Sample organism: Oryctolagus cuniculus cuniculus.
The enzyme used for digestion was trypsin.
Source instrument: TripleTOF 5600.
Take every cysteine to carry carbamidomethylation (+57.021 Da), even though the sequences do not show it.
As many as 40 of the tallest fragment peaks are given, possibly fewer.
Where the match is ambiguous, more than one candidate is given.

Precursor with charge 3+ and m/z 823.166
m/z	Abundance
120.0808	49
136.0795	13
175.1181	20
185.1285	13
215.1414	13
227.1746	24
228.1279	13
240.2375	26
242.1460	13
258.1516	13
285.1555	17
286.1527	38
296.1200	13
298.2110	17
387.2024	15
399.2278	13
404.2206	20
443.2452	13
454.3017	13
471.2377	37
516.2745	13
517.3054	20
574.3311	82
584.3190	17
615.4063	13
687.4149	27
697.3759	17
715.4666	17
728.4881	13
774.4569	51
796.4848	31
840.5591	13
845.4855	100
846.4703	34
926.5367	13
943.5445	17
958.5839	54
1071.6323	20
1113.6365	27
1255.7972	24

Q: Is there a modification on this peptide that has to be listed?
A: No reportable modification.

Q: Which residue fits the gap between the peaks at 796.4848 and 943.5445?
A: The residue mass of phenylalanine (F) is 147.0684, which matches the gap of 147.0597.

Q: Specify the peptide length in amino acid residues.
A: It has 23 residues.

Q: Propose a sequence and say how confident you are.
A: VGQWVLLFLGVALLLASLGLTQR
Certainty: confident, 98%
Other possibilities: none in contention

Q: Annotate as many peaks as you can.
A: 120.08 immonium F | 175.12 y1 | 185.13 internal-AL | 215.14 internal-LT | 227.17 internal-LL | 285.16 b3 | 286.15 y2-NH3 | 298.21 internal-ALL | 387.20 y3-NH3 | 404.22 y3 | 471.24 b4 | 517.31 y4 | 574.33 y5 | 687.41 y6 | 774.46 y7 | 796.48 b7 | 845.49 y8 | 943.54 b8 | 958.58 y9 | 1071.63 y10 | 1113.64 b10 | 1255.80 y12

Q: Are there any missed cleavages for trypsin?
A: No, none.

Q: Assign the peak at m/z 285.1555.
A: What appears at m/z 285.1555 is b3, namely the first 3 residues (VGQ), charge 1+.

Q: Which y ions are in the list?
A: y1, y3, y4, y5, y6, y7, y8, y9, y10 and y12.